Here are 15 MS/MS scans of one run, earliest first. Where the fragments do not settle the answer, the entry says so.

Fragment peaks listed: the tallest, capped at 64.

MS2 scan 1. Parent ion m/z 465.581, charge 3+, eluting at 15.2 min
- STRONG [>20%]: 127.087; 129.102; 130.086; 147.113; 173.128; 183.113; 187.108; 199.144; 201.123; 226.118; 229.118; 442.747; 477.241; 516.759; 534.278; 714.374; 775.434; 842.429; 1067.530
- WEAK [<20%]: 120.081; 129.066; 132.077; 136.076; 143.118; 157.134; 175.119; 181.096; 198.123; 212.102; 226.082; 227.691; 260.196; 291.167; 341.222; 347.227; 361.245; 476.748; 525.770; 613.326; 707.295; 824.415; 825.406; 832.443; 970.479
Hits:
1. IDVPQQTHDTLK, 99%
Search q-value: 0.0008; From protein: 5-amino-6-(5-phospho-D-ribitylamino)uracil phosphatase YigB (yigB, P0ADP0); Position in protein: 112-123
Fragment ions:
147.113 → y1+
260.196 → y2+
361.245 → y3+
613.326 → y5+
714.374 → y6+
842.429 → y7+
970.479 → y8+
1067.530 → y9+
534.278 → y9++
229.118 → b2+
129.102 → y1-H2O+
130.086 → y1-NH3+
824.415 → y7-H2O+
825.406 → y7-NH3+
476.748 → y8-H2O++
477.241 → y8-NH3++
525.770 → y9-NH3++
201.123 → a2+
198.123 → int. PQ-CO
226.118 → int. PQ

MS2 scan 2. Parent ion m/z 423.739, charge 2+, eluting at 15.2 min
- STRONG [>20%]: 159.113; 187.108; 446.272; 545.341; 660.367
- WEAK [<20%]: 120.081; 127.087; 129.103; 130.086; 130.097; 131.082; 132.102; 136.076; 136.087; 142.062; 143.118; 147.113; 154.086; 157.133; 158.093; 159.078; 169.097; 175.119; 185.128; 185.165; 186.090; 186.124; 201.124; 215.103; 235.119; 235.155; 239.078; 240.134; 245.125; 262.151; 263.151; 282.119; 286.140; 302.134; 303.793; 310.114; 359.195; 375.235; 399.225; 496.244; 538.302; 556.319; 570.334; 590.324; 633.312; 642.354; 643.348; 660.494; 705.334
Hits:
1. SVDVAISR, 99%
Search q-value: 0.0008; From protein: Transcriptional regulatory protein RstA (rstA, P52108); Position in protein: 201-208
Fragment ions:
175.119 → y1+
262.151 → y2+
375.235 → y3+
446.272 → y4+
545.341 → y5+
660.367 → y6+
187.108 → b2+
302.134 → b3+
158.093 → y1-NH3+
245.125 → y2-NH3+
642.354 → y6-H2O+
169.097 → b2-H2O+
159.113 → a2+
157.133 → int. AI-CO
185.128 → int. AI
201.124 → int. IS
215.103 → int. VD
286.140 → int. DVA
399.225 → int. DVAI

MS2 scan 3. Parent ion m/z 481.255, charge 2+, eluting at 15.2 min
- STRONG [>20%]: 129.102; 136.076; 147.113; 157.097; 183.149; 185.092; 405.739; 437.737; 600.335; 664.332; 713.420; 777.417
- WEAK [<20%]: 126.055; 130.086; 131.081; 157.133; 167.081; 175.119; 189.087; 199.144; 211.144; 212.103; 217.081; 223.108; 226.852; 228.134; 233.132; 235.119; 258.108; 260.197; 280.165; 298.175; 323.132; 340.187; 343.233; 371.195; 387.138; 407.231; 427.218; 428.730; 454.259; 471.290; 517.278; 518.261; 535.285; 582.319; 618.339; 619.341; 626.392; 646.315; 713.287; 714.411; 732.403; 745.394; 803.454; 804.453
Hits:
1. SPLEQM[+15.9949]LK, 99%
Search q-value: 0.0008; From protein: Enterobactin synthase component B (entB, P0ADI5); Position in protein: 132-139
Fragment ions:
147.113 → y1+
260.197 → y2+
407.231 → y3+
535.285 → y4+
664.332 → y5+
777.417 → y6+
437.737 → y7++
185.092 → b2+
298.175 → b3+
427.218 → b4+
129.102 → y1-H2O+
130.086 → y1-NH3+
343.233 → y3-CH4SO+
471.290 → y4-CH4SO+
517.278 → y4-H2O+
518.261 → y4-NH3+
600.335 → y5-CH4SO+
646.315 → y5-H2O+
713.420 → y6-CH4SO+
405.739 → y7-CH4SO++
428.730 → y7-H2O++
167.081 → b2-H2O+
280.165 → b3-H2O+
157.097 → a2+
183.149 → int. PL-CO
211.144 → int. PL
258.108 → int. EQ
340.187 → int. PLE

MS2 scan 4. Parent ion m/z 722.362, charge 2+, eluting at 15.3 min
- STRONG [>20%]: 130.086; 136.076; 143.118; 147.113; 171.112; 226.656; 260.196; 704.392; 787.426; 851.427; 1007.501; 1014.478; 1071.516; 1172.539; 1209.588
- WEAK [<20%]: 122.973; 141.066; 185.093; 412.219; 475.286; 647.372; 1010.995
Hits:
1. AVTTGYM[+15.9949]GTASQIK, 99%
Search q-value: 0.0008; From protein: Pyridoxine/pyridoxal/pyridoxamine kinase (pdxK, Q8XBL0); Position in protein: 91-104
Fragment ions:
147.113 → y1+
260.196 → y2+
475.286 → y4+
647.372 → y6+
704.392 → y7+
851.427 → y8+
1014.478 → y9+
1071.516 → y10+
171.112 → b2+
130.086 → y1-NH3+
787.426 → y8-CH4SO+
412.219 → b5-H2O+
143.118 → a2+
136.076 → imm. Y

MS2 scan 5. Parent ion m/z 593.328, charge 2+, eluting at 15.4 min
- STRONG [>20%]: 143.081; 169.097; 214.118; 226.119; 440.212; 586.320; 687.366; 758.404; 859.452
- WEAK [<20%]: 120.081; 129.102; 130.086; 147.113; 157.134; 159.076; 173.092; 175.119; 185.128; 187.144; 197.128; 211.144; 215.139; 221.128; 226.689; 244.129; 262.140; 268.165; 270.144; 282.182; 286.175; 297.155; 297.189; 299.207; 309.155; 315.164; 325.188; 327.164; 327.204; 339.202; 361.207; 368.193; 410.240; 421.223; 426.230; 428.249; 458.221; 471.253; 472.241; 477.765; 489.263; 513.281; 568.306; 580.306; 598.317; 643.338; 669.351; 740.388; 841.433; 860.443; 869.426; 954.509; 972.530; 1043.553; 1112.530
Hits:
1. AAALTATPQVDK, 99%
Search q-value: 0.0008; From protein: Isochorismate synthase EntC (entC, P0AEJ3); Position in protein: 136-147
Fragment ions:
147.113 → y1+
262.140 → y2+
361.207 → y3+
489.263 → y4+
586.320 → y5+
687.366 → y6+
758.404 → y7+
859.452 → y8+
972.530 → y9+
143.081 → b2+
214.118 → b3+
327.204 → b4+
428.249 → b5+
129.102 → y1-H2O+
130.086 → y1-NH3+
244.129 → y2-H2O+
471.253 → y4-H2O+
472.241 → y4-NH3+
568.306 → y5-H2O+
669.351 → y6-H2O+
740.388 → y7-H2O+
841.433 → y8-H2O+
421.223 → y8-H2O++
477.765 → y9-H2O++
513.281 → y10-H2O++
410.240 → b5-H2O+
299.207 → a4+
157.134 → int. AL-CO
173.092 → int. TA
185.128 → int. AL
187.144 → int. LT-CO
197.128 → int. LT-H2O
215.139 → int. LT
226.119 → int. PQ
268.165 → int. ALT-H2O
270.144 → int. ATP
286.175 → int. ALT
309.155 → int. TPQ-H2O
325.188 → int. PQV
327.164 → int. TPQ
440.212 → int. PQVD

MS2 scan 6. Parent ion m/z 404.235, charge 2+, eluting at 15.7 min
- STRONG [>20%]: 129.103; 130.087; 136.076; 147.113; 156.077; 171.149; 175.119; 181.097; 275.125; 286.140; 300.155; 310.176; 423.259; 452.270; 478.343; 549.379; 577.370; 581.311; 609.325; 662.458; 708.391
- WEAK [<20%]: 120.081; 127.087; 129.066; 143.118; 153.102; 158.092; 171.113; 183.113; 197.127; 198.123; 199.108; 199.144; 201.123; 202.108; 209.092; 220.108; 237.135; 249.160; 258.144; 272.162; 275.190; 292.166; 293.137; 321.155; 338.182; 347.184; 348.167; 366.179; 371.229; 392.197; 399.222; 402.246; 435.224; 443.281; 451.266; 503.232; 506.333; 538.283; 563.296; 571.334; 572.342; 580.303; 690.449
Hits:
1. VVADLYK, 99%
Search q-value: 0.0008; From protein: Protein YdgH (ydgH, P76177); Position in protein: 84-90
Fragment ions:
147.113 → y1+
310.176 → y2+
423.259 → y3+
538.283 → y4+
609.325 → y5+
708.391 → y6+
199.144 → b2+
129.103 → y1-H2O+
130.087 → y1-NH3+
292.166 → y2-H2O+
171.149 → a2+
286.140 → int. VAD
300.155 → int. ADL
399.222 → int. VADL
136.076 → imm. Y

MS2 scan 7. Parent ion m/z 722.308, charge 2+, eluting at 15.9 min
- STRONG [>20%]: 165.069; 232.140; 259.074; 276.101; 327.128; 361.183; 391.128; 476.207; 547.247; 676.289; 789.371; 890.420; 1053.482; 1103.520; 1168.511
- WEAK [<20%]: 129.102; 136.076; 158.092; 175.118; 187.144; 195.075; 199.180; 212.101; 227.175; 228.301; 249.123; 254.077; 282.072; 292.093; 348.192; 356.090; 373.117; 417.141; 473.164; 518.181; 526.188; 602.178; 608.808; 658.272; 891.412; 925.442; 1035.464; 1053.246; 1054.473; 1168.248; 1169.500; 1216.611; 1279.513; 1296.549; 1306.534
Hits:
1. M[+15.9949]QDYTLEADEGR, 99%
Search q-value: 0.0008; From protein: Succinate dehydrogenase iron-sulfur subunit (sdhB, P07014); Position in protein: 20-31
Fragment ions:
175.118 → y1+
232.140 → y2+
361.183 → y3+
476.207 → y4+
547.247 → y5+
676.289 → y6+
789.371 → y7+
890.420 → y8+
1053.482 → y9+
1168.511 → y10+
276.101 → b2+
391.128 → b3+
158.092 → y1-NH3+
658.272 → y6-H2O+
1035.464 → y9-H2O+
212.101 → b2-CH4SO+
259.074 → b2-NH3+
327.128 → b3-CH4SO+
373.117 → b3-H2O+
136.076 → imm. Y

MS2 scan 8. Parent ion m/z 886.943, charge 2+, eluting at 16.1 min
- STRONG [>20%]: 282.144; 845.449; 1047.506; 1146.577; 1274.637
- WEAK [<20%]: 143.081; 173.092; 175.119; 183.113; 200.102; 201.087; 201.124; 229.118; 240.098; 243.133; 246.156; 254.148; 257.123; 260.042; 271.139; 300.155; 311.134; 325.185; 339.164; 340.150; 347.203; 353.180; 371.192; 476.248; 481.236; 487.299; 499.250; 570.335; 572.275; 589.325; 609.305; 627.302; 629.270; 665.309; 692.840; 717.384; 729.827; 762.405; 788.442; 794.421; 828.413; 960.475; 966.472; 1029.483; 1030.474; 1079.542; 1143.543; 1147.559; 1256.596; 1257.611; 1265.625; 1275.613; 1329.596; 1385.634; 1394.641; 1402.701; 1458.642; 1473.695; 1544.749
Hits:
1. EVAAQQVSDQQLETAR, 99%
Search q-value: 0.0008; From protein: Asparagine synthetase B [glutamine-hydrolyzing] (asnB, P22106); Position in protein: 467-482
Fragment ions:
175.119 → y1+
246.156 → y2+
347.203 → y3+
476.248 → y4+
589.325 → y5+
717.384 → y6+
845.449 → y7+
960.475 → y8+
1047.506 → y9+
1146.577 → y10+
1274.637 → y11+
1402.701 → y12+
1544.749 → y14+
229.118 → b2+
300.155 → b3+
371.192 → b4+
499.250 → b5+
627.302 → b6+
828.413 → y7-NH3+
1029.483 → y9-H2O+
1030.474 → y9-NH3+
1257.611 → y11-NH3+
692.840 → y12-H2O++
282.144 → b3-H2O+
353.180 → b4-H2O+
481.236 → b5-H2O+
609.305 → b6-H2O+
201.124 → a2+
143.081 → int. AA
173.092 → int. TA
200.102 → int. AQ
243.133 → int. LE
257.123 → int. QQ
271.139 → int. AAQ

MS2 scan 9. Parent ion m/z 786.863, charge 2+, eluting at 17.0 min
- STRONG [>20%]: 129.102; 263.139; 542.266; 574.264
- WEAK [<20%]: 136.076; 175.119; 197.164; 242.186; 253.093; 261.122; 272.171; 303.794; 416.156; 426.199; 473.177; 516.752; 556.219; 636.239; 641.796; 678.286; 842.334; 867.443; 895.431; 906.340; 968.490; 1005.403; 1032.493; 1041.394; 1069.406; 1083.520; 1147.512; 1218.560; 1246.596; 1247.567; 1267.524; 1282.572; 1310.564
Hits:
1. KISAQM[+15.9949]GYHDYPF, 90%
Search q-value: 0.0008; From protein: HTH-type transcriptional regulator KdgR (kdgR, P76268); Position in protein: 251-263
Fragment ions:
263.139 → y2+
426.199 → y3+
678.286 → y5+
242.186 → b2+
895.431 → b8+
1032.493 → b9+
516.752 → b9++
1147.512 → b10+
574.264 → b10++
1310.564 → b11+
968.490 → b9-CH4SO+
1083.520 → b10-CH4SO+
867.443 → a8+
253.093 → int. HD
261.122 → int. YP
416.156 → int. YHD
473.177 → int. GYHD
136.076 → imm. Y

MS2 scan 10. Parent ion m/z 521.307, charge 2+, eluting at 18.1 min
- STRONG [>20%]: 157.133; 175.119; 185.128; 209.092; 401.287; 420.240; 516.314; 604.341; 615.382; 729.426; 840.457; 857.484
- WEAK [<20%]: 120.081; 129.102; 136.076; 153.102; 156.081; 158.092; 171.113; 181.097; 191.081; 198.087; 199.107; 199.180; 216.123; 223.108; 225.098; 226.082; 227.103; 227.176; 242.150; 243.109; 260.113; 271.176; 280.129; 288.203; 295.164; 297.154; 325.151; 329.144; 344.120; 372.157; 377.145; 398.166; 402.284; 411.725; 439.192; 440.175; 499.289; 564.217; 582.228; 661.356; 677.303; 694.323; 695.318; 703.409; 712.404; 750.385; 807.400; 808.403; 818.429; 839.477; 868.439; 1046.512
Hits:
1. ALQNVDLIR, 99%
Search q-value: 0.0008; From protein: HTH-type transcriptional regulator KdgR (kdgR, P76268); Position in protein: 83-91
Fragment ions:
175.119 → y1+
288.203 → y2+
401.287 → y3+
516.314 → y4+
615.382 → y5+
729.426 → y6+
857.484 → y7+
185.128 → b2+
158.092 → y1-NH3+
271.176 → y2-NH3+
499.289 → y4-NH3+
712.404 → y6-NH3+
839.477 → y7-H2O+
840.457 → y7-NH3+
420.240 → y7-H2O++
157.133 → a2+
199.180 → int. LI-CO
227.176 → int. LI
242.150 → int. LQ
243.109 → int. QN
329.144 → int. NVD

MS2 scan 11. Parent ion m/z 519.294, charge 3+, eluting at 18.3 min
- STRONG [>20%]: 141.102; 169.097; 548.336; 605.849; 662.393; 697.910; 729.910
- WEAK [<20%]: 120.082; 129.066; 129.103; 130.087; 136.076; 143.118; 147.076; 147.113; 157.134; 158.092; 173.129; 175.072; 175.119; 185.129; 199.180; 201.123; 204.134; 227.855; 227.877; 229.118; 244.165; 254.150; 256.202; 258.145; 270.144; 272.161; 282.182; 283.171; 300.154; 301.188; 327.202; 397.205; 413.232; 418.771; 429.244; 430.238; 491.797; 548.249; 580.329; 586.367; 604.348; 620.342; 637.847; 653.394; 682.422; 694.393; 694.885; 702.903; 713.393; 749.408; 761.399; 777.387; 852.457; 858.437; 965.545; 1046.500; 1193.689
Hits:
1. PALDLIRPSVTAM[+15.9949]R, 90%
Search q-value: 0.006; From protein: Bacterial microcompartment shell protein EutL (eutL, P76541); Position in protein: 2-15
Fragment ions:
175.119 → y1+
777.387 → y7+
580.329 → y10++
637.847 → y11++
694.393 → y12++
729.910 → y13++
169.097 → b2+
282.182 → b3+
397.205 → b4+
158.092 → y1-NH3+
430.238 → y4-CH4SO+
713.393 → y7-CH4SO+
548.336 → y10-CH4SO++
605.849 → y11-CH4SO++
662.393 → y12-CH4SO++
697.910 → y13-CH4SO++
141.102 → a2+
254.150 → int. VTA-H2O
272.161 → int. VTA
300.154 → int. ALD

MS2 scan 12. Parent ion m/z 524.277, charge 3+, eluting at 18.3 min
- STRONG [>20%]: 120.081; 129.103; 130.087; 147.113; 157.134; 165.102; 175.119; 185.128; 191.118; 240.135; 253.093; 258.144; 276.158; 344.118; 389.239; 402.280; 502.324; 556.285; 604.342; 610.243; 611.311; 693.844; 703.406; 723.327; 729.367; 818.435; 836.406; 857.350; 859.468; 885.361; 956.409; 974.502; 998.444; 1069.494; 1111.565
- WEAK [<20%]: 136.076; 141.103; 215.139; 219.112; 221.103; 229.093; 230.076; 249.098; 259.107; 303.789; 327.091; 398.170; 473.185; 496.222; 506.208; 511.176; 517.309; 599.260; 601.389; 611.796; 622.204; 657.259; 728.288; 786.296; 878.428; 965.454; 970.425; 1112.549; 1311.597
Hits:
1. LAFQHDEEVLIEK, 99%
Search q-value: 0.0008; From protein: D-alanine--D-alanine ligase B (ddlB, Q8X9Y6); Position in protein: 169-181
Fragment ions:
147.113 → y1+
276.158 → y2+
389.239 → y3+
502.324 → y4+
601.389 → y5+
859.468 → y7+
974.502 → y8+
1111.565 → y9+
556.285 → y9++
693.844 → y11++
729.367 → y12++
185.128 → b2+
970.425 → b8+
1069.494 → b9+
129.103 → y1-H2O+
130.087 → y1-NH3+
258.144 → y2-H2O+
611.311 → y10-H2O++
611.796 → y10-NH3++
157.134 → a2+
191.118 → int. AF-CO
219.112 → int. AF
253.093 → int. HD
473.185 → int. DEEV
511.176 → int. HDEE
120.081 → imm. F

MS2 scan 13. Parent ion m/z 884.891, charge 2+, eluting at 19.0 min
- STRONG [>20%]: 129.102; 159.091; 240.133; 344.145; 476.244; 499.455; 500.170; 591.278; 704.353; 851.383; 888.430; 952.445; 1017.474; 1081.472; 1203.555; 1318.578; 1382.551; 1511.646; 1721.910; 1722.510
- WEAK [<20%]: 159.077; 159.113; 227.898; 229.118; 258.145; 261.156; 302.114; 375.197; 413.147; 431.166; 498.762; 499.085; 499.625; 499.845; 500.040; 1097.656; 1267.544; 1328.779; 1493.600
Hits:
1. ASVEDWETM[+15.9949]IDTNNK, 99%
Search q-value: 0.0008; From protein: NADP-dependent 3-hydroxy acid dehydrogenase YdfG (ydfG, P39831); Position in protein: 94-108
Fragment ions:
261.156 → y2+
375.197 → y3+
476.244 → y4+
591.278 → y5+
704.353 → y6+
851.383 → y7+
952.445 → y8+
1081.472 → y9+
1267.544 → y10+
1511.646 → y12+
159.077 → b2+
258.145 → b3+
129.102 → y1-H2O+
1203.555 → y10-CH4SO+
1493.600 → y12-H2O+
240.133 → b3-H2O+
229.118 → int. VE
302.114 → int. DW
344.145 → int. VED
159.091 → imm. W

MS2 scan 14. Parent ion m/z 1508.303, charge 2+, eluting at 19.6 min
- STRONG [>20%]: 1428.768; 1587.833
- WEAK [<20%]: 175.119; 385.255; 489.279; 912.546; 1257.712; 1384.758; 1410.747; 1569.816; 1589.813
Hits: no confident match

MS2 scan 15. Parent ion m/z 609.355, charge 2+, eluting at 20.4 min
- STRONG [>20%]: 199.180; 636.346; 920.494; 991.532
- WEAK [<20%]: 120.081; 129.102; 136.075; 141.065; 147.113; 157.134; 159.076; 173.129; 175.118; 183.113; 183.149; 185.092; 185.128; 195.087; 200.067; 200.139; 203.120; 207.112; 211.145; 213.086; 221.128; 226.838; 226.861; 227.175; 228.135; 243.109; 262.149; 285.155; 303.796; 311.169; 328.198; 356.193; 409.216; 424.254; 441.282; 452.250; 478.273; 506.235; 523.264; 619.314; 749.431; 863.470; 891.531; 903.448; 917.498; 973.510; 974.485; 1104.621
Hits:
1. IIAGNIINFSR, 99%
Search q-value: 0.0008; From protein: Small-conductance mechanosensitive channel (mscS, P0C0S2); Position in protein: 170-180
Fragment ions:
175.118 → y1+
262.149 → y2+
409.216 → y3+
523.264 → y4+
636.346 → y5+
749.431 → y6+
863.470 → y7+
920.494 → y8+
991.532 → y9+
1104.621 → y10+
227.175 → b2+
506.235 → y4-NH3+
619.314 → y5-NH3+
973.510 → y9-H2O+
452.250 → b5-NH3+
199.180 → a2+
157.134 → int. IA-CO
185.128 → int. IA
200.139 → int. NI-CO
228.135 → int. NI
243.109 → int. AGN
285.155 → int. GNI
356.193 → int. IAGN
120.081 → imm. F

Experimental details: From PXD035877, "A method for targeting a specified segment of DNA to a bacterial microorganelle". Biological source: Escherichia coli. Strep-Tactin XT affinity-purified microcompartments separated by SDS-PAGE; ~5 mm gel bands reduced, alkylated, trypsin digested; nano C18 LC with NanoMate electrospray, Bruker solariX XR FT-ICR, HCD MS/MS, Sequest HT search. The sample: strain: JW0336 (Keio collection, lacI deletion); material: affinity-purified Pdu microcompartments; treatment: L-arabinose induction; dose: 0.4% L-arabinose; time: 1 h induction; medium: M9 minimal medium with 0.2% glucose; extract: SDS-PAGE gel band tryptic digest; method: nanoLC C18, solariX XR FT-ICR, HCD MS/MS. Protease for the digest: trypsin. Fragment ions were generated by HCD.